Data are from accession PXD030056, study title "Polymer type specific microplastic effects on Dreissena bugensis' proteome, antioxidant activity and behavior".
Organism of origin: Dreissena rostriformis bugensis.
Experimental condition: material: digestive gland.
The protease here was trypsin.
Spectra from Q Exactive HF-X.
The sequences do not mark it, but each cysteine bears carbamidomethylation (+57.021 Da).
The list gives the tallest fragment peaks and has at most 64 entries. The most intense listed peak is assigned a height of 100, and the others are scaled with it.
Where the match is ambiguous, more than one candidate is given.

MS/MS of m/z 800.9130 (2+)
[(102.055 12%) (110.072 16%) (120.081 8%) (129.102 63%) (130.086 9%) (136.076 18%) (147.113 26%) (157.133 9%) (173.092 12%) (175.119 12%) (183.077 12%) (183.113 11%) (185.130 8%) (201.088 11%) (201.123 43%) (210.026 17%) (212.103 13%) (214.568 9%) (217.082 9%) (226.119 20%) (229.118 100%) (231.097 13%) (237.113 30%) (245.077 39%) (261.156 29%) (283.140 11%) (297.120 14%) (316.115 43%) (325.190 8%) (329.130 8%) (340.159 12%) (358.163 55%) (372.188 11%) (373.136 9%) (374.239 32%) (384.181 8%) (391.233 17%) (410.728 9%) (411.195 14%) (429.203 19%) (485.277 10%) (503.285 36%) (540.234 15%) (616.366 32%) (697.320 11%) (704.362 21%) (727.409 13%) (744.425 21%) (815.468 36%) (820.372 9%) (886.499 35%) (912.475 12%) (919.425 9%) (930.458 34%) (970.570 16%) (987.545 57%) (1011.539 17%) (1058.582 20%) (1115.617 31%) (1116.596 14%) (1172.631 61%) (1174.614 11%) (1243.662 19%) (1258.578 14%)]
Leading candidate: LDEAGGATAAQLELNK [near certain, 99%]
Elemental formula: C67H113N19O26
Precursor mass error: +0.6 ppm
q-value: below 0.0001
Precursor neutral mass: 1599.811 Da
Residues whose order the peaks leave open: L1-D2
Interpreted peaks: 147.113 [y1]; 261.156 [y2]; 374.239 [y3]; 503.285 [y4]; 616.366 [y5]; 744.425 [y6]; 815.468 [y7]; 886.499 [y8]; 987.545 [y9]; 1058.582 [y10]; 1115.617 [y11]; 1172.631 [y12]; 1243.662 [y13]; 229.118 [b2]; 358.163 [b3]; 429.203 [b4]; 129.102 [y1-H2O]; 130.086 [y1-NH3]; 485.277 [y4-H2O]; 727.409 [y6-NH3]; 411.195 [b4-H2O]; 697.320 [b8-H2O]; 201.123 [a2]; 173.092 [AT internal]; 183.077 [EA-H2O internal]; 201.088 [EA internal]; 217.082 [DE-CO internal]; 245.077 [DE internal]; 316.115 [DEA internal]; 372.188 [TAAQ internal]; 373.136 [DEAG internal]; 102.055 [imm(E)]